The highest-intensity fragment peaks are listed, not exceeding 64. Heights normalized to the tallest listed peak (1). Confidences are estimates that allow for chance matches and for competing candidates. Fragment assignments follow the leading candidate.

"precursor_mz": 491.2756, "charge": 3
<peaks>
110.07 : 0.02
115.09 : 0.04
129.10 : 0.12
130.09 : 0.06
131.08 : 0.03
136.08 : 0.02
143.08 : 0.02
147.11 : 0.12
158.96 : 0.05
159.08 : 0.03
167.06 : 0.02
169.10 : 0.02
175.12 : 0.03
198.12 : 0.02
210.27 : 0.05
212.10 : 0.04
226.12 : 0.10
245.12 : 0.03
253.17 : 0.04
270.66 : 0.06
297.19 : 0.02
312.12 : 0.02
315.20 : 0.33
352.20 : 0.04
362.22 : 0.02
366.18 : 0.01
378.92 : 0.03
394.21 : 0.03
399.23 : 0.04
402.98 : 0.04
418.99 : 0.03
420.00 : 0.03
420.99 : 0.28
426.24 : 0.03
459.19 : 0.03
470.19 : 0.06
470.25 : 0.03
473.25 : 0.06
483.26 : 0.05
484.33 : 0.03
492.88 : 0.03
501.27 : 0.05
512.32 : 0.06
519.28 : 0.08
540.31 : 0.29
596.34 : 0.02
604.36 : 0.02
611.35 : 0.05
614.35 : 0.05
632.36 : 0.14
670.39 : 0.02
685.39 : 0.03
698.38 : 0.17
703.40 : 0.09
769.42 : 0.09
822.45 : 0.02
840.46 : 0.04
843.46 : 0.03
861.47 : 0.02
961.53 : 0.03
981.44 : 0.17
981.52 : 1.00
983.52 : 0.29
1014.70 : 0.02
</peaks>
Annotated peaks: y1 +K (147.11) | y3 +PA (315.20) | y5 +PQ (540.31) | y5++ (270.66) | y6 +A (611.35) | y7 +S (698.38) | y8 +A (769.42) | y9 +A (840.46) | b5 (519.28) | b6 +I (632.36) | b7 +A (703.40) | b7++ (352.20) | b9 +AS (861.47) | y1-H2O (129.10) | y1-NH3 (130.09) | y3-H2O (297.19) | y4-NH3 (426.24) | y9-H2O (822.45) | b2-H2O (198.12) | b5-H2O (501.27) | b6-H2O (614.35) | b7-H2O (685.39) | b9-H2O (843.46) | a6 (604.36) | internal-APQP (394.21)
Peptide: KSTTTIAASAPQPAK
Confidence in the match: firm, 99%
Next best: n/a
Calculated mass: 1470.8042 Da
Precursor mass error: +0.5 ppm
Share of listed intensity explained: 41%
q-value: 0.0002
Source protein: Uncharacterized protein (NVIE_023310, A0A060HJ35)
Residues: 87-101
Species: Nitrososphaera viennensis
Neutral mass: 1470.805 Da
Residues the ladder does not order: K1-T5, P11-Q12, P13-A14

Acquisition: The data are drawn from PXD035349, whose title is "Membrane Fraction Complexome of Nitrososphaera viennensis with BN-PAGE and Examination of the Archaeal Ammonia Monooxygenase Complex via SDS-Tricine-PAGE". The sample material stems from Nitrososphaera viennensis EN76. Proteolysis: trypsin. Spectra were acquired on Q Exactive HF. Peaks come from MaxQuant's processed lists, in which most multiply charged fragments are given as 1+.